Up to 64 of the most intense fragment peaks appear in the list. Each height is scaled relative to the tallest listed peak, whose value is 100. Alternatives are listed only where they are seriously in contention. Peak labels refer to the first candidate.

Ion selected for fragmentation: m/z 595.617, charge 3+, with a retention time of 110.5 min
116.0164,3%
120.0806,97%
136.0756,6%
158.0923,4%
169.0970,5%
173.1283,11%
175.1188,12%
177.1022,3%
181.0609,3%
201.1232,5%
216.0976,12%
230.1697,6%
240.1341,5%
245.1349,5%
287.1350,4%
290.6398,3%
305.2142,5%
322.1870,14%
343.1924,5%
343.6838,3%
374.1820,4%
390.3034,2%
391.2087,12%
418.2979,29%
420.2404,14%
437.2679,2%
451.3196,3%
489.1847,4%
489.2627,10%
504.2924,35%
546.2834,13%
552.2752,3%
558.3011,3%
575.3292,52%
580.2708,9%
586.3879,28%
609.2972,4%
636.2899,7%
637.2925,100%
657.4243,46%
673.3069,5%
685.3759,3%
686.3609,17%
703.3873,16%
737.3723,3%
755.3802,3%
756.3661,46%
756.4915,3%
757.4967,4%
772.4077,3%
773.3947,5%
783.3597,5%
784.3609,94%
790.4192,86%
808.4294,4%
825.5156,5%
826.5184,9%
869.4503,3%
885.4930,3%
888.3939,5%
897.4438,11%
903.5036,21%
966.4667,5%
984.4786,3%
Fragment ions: imm(F) (120.0806), y1-NH3 (158.0923), internal LS-CO (173.1283), y1 (175.1188), internal LS (201.1232), internal SQ (216.0976), internal SQA (287.1350), whole tag (305.2142), y2 (322.1870), y3-H3PO4 (391.2087), b1 (420.2404), y3 (489.1847), y4-H3PO4 (504.2924), a2 (552.2752), y5-H3PO4 (575.3292), b2 (580.2708), a3 (609.2972), b3 (637.2925), y5 (673.3069), y6-H3PO4 (703.3873), a4 (756.3661), y6-H2O (783.3597), b4 (784.3609), y7-H3PO4 (790.4192), a5 (869.4503), y7 (888.3939), b5 (897.4438), y8-H3PO4 (903.5036), b6-H2O (966.4667), b6 (984.4786)
Call: [+304.2071]-DC[+57.0215]GFLSQALS[+79.9663]FR (99%)
Modifications: a TMTpro tag on the N-terminus, carbamidomethylation on C2 and phosphorylation on S10
Calculated monoisotopic mass: 1783.8289 Da
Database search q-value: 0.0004
Measured neutral mass: 1783.829 Da

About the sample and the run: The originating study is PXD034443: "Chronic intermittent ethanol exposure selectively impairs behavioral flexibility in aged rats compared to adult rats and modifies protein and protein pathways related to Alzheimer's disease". Sample species: Rattus norvegicus. Sample details: material: hippocampus; time: young adult (8 weeks old at start); extract: phosphopeptide enrichment; tmt mix: ethanol gavage and water gavage rats; fraction: 10. Peptides were generated by digestion with trypsin. Mass spectrometer used: Q Exactive HF.